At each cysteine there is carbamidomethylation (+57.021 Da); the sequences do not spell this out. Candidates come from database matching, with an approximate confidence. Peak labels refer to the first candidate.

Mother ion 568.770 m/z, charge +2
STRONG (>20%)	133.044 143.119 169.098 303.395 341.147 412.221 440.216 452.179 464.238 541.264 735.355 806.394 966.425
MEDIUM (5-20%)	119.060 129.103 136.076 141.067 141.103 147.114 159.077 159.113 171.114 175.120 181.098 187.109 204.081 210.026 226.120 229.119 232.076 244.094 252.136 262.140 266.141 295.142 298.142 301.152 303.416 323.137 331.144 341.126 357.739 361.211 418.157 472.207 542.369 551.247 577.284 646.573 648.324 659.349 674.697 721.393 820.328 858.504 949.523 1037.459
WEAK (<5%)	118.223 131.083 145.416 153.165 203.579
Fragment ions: 735.355 [y7], 806.394 [y8], 133.044 [immonium C(cam)], 143.119 [a2], 966.425 [y9], 331.144 [b3], 129.103 [y1-H2O], 171.114 [b2], 648.324 [y6], 577.284 [y5], 262.140 [y2], 1037.459 [y10], 147.114 [y1], 361.211 [y3]
Putative peptide: VACASATDVDK 0.99
PTMs: only the fixed ones | Molecular formula: C45H77N13O19S | Theoretical neutral mass: 1135.5179 Da | Share of listed intensity explained: 27% | Backbone bonds with an ion: 9 of 10 | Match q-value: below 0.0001 | Observed mass: 1135.525 Da | Order taken from the database: T7-D8

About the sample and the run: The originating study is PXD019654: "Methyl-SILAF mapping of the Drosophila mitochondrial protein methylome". The sample material stems from Drosophila melanogaster. enzyme=trypsin. These are HCD spectra.